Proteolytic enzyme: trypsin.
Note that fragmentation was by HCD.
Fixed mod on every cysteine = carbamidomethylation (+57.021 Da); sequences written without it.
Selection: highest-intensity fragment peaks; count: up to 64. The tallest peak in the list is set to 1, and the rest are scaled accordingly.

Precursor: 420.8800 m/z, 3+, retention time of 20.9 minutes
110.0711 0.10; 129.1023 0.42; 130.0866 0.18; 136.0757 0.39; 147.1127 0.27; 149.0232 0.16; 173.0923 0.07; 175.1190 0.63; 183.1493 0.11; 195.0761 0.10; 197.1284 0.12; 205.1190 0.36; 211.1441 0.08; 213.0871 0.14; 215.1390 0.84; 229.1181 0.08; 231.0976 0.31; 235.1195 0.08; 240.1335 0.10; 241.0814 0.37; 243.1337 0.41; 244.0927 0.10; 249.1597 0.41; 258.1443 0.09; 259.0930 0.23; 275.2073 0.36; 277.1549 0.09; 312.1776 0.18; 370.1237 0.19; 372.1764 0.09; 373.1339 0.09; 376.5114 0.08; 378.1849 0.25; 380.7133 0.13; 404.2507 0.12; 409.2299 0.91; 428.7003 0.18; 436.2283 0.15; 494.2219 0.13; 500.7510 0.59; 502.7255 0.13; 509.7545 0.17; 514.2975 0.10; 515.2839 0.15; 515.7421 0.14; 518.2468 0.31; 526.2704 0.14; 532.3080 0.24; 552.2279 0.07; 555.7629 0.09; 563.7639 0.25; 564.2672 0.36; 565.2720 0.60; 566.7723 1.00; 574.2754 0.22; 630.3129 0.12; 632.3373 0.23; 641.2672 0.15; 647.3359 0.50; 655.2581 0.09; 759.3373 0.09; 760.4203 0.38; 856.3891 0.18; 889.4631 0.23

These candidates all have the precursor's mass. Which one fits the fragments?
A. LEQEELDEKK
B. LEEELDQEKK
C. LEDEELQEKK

B; LEEELDQEKK. b and y ions matched in the spectrum: 6 for A, 12 for B and 7 for C.

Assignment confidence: 90%
Marked peaks: 129.1023 y1-18, 130.0866 y1-17, 147.1127 y1, 215.1390 a2, 243.1337 b2, 258.1443 y4-17^2, 275.2073 y2, 372.1764 b3, 373.1339 int. DQE, 380.7133 y6^2, 404.2507 y3, 436.2283 y7-18^2, 500.7510 y8-18^2, 509.7545 y8^2, 514.2975 y4-18, 515.2839 y4-17, 532.3080 y4, 565.2720 y9-18^2, 574.2754 y9^2, 630.3129 y5-17, 647.3359 y5, 760.4203 y6, 889.4631 y7